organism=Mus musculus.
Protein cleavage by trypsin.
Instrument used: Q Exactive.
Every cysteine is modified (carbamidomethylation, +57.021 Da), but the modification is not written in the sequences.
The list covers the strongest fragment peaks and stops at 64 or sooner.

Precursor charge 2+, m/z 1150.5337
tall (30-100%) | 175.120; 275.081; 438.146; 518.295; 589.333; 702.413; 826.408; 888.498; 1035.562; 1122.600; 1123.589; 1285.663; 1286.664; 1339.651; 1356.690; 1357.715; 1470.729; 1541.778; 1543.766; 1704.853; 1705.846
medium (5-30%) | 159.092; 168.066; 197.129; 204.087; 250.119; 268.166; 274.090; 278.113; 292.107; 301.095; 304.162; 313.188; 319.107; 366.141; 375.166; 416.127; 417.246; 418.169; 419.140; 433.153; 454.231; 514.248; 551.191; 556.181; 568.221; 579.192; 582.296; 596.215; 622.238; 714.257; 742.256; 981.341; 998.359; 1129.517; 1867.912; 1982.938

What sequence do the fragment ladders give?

With a charge of 2+, the precursor at m/z 1150.5337 amounts to 2299.053 Da as a neutral molecule.

y ladder (C-terminus first), start = water + proton (19.018):
y1 175.120: +156.102 = R
y2 304.162: +129.042 = E
y3 417.246: +113.084 = L/I
y4 518.295: +101.049 = T
y5 589.333: +71.038 = A
y6 702.413: +113.080 = L/I
y7 888.498: +186.085 = W
y8 1035.562: +147.064 = F
y9 1122.600: +87.038 = S
y10 1285.663: +163.063 = Y
y11 1356.690: +71.027 = A
y12 1470.729: +114.039 = N
y13 1541.778: +71.049 = A
y14 1704.853: +163.075 = Y
y15 1867.912: +163.059 = Y
Last y ion to whole peptide (MH+): 432.15 = a gap (residues unknown)

b ladder from the N-terminus, baseline proton = 1.007:
b? 319.107: +318.100 = a gap (residues unknown)
b? 433.153: +114.046 = N
b? 596.215: +163.062 = Y

From these steps alone: [318.100]NYYANAYSFWLATLER. Read L as L or I.

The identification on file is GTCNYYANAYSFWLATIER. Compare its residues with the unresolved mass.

GTC[Carbamidomethyl] weighs 318.100, for the gap of 318.100.
Peptide mass: 2299.037 Da (calculated).

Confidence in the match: 99%
Ions assigned:
- 159.092: imm. W
- 175.120: y1
- 250.119: int. NY-CO
- 275.081: int. CN
- 278.113: int. NY
- 301.095: b3-H2O
- 304.162: y2
- 319.107: b3
- 416.127: b4-NH3
- 417.246: y3
- 433.153: b4
- 438.146: int. CNY
- 518.295: y4
- 568.221: a5
- 579.192: b5-NH3
- 589.333: y5
- 596.215: b5
- 702.413: y6
- 742.256: b6-NH3
- 888.498: y7
- 998.359: b9-NH3
- 1035.562: y8
- 1122.600: y9
- 1285.663: y10
- 1286.664: y10 isotope
- 1356.690: y11
- 1470.729: y12
- 1541.778: y13
- 1704.853: y14
- 1705.846: y14 isotope
- 1867.912: y15